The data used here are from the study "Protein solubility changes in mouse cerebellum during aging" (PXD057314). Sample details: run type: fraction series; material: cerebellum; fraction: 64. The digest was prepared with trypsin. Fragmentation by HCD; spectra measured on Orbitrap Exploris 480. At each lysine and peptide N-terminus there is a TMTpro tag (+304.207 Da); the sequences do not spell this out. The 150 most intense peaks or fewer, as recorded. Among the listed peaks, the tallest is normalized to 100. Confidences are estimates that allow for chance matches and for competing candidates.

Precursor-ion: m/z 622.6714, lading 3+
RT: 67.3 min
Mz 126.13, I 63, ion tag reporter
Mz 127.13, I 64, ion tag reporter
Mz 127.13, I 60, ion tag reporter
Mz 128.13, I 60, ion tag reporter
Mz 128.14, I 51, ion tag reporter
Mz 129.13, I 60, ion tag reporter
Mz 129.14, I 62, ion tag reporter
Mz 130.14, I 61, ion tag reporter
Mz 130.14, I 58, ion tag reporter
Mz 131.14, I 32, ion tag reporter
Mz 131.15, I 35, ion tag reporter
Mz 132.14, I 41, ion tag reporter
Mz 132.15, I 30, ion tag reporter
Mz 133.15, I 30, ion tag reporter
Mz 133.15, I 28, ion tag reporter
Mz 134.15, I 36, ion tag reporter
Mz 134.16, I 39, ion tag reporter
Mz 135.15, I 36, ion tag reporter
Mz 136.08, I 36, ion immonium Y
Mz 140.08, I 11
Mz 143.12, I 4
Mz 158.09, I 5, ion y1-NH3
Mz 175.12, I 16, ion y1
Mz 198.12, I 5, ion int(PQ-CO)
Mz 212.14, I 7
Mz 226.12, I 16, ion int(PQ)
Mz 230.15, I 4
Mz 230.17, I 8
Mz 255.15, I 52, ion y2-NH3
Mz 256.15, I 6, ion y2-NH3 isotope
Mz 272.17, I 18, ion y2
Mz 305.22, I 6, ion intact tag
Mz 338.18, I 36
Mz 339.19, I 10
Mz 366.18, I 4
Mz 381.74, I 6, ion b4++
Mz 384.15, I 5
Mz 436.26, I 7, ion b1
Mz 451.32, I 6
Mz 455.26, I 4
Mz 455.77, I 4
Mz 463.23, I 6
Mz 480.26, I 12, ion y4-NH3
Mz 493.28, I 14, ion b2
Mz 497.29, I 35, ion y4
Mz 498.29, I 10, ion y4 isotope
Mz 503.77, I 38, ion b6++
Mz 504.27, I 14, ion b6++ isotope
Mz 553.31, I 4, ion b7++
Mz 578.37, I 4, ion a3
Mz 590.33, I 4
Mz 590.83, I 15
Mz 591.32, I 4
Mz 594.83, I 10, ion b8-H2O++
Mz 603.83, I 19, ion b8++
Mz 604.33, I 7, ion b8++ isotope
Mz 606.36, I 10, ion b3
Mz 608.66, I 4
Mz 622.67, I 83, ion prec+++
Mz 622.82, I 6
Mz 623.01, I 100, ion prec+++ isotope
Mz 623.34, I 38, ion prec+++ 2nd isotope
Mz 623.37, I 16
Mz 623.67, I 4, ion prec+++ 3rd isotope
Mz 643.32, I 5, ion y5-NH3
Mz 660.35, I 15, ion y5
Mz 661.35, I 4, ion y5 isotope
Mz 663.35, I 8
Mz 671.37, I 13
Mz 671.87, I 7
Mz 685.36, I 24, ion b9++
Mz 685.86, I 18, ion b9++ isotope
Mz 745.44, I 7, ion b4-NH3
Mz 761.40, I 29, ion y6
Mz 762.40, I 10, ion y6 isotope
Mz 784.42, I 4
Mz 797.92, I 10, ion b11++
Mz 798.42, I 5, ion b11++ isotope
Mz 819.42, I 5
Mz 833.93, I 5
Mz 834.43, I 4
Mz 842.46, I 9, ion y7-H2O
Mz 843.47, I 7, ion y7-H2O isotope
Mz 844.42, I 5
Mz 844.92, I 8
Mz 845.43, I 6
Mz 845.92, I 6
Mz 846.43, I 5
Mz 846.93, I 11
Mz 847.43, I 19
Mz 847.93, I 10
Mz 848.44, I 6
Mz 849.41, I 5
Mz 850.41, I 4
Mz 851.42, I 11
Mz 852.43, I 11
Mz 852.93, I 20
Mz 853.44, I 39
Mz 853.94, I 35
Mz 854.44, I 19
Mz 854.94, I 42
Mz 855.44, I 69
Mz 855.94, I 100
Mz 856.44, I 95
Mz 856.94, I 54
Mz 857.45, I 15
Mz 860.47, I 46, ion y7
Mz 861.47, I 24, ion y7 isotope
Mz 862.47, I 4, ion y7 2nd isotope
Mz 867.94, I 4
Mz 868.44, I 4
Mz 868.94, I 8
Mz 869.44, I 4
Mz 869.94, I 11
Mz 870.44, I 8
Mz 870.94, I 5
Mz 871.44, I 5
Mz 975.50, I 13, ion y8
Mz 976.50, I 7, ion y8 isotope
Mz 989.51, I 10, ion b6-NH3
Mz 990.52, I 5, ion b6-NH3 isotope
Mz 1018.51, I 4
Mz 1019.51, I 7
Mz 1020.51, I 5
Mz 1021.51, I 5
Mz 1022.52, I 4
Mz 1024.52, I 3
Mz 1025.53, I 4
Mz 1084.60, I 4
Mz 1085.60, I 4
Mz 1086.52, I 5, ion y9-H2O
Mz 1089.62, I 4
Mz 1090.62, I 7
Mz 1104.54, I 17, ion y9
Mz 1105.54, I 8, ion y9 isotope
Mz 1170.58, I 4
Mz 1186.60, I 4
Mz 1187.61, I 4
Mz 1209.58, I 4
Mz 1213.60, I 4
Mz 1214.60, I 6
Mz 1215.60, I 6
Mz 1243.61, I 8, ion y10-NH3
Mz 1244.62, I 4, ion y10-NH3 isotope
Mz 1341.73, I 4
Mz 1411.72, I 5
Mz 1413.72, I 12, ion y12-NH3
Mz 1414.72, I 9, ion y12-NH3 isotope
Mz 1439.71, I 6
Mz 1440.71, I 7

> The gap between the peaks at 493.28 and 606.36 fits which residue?
The peaks are 113.08 apart, matching leucine or isoleucine (L/I) with residue mass 113.08.

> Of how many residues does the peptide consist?
It contains 13 residues.

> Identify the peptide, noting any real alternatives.
MGIREDVTYPQPR, almost certain

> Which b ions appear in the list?
b1, b2, b3, b4, b6, b7, b8, b9 and b11.

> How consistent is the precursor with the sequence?
The theoretical value, m/z 622.6669, yields a relative error of +7.2 ppm.

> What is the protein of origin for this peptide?
Alpha-ketoglutarate-dependent dioxygenase alkB homolog 3 (Alkbh3, Q8K1E6), residues 119 to 131.

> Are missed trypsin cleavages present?
1: after R4.